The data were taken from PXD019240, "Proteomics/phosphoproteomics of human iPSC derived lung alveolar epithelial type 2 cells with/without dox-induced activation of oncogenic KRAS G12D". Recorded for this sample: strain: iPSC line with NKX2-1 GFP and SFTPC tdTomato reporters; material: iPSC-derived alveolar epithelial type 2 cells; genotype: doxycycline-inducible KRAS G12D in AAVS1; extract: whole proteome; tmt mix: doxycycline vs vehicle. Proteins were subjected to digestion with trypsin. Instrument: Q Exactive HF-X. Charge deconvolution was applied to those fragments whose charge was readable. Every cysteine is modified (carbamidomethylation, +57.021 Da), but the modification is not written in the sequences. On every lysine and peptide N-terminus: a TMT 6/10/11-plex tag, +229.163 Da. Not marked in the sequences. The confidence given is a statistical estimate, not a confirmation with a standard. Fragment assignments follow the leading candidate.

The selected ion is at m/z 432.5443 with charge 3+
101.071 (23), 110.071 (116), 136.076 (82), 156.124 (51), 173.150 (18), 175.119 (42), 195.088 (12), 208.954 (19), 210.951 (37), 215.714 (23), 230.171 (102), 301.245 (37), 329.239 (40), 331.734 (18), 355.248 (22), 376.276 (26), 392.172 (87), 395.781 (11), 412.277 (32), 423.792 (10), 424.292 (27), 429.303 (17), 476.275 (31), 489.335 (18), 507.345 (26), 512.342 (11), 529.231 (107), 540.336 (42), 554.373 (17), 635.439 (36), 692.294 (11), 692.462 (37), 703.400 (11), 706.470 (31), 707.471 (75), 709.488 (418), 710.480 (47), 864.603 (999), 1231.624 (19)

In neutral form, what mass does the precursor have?
Result 1294.611 Da; calc: (m/z − 1.00728) × 3.

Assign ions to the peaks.
y1 +R 175.119, y3 +GC 392.172, y4 +H 529.231, y5 +Y 692.294, b1 +V 329.239, b2 +M[Oxidation] 476.275, b2-64 412.277, b3-64 540.336, b4-64 703.400, a1 301.245, Imm-Q 101.071, Imm-H 110.071, Imm-Y 136.076, tag ion 230.171

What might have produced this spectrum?
1. VM[Oxidation]QYHGCR (0.99)

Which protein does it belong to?
Exosome complex component 10 (EXOSC10, Q01780), residues 87 to 94.

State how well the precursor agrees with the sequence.
Error -0.2 ppm vs. calculated m/z 432.5444.